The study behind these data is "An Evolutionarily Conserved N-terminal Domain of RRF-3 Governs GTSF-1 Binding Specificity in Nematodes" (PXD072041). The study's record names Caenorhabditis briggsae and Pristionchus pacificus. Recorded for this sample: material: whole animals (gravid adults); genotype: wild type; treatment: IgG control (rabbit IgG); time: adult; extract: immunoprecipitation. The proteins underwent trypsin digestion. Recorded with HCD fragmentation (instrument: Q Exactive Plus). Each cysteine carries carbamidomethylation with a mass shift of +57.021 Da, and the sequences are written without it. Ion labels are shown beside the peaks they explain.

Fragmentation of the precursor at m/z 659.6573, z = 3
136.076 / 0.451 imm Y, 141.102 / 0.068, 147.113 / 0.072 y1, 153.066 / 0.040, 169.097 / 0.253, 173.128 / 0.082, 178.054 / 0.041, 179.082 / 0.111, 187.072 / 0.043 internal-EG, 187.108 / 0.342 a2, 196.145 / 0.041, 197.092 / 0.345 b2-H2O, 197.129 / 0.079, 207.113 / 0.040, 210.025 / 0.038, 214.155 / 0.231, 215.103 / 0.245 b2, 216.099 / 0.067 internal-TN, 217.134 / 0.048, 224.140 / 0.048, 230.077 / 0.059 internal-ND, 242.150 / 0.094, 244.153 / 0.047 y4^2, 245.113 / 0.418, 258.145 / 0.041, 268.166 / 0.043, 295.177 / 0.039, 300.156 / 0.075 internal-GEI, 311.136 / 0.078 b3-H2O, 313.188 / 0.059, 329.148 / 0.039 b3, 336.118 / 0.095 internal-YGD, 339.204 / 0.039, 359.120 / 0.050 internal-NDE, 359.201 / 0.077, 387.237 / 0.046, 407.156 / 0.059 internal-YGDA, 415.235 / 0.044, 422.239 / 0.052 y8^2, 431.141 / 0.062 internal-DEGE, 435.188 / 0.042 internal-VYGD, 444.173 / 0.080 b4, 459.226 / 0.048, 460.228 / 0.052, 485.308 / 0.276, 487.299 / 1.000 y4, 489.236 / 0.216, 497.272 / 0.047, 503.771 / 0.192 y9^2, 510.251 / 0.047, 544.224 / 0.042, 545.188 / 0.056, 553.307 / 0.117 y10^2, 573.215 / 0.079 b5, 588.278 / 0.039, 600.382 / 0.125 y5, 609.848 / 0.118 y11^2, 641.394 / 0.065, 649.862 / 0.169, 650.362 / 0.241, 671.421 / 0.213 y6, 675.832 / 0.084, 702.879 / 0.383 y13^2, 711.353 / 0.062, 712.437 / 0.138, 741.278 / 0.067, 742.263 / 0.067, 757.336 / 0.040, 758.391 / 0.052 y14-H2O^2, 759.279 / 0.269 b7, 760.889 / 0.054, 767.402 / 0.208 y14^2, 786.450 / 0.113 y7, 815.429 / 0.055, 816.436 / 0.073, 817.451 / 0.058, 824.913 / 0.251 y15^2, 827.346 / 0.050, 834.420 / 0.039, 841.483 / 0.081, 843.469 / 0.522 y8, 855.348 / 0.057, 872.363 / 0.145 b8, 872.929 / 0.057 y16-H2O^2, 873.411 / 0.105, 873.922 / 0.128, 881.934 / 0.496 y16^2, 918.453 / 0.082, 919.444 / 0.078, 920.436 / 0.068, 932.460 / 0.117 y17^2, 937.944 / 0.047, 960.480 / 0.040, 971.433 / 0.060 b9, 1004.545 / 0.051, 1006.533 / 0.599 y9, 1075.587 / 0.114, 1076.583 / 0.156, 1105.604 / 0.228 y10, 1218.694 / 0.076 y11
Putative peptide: (+42.01)-ATNDEGEIVYGDAIPSRK
Assignment confidence: medium
Precursor neutral mass: 1975.950 Da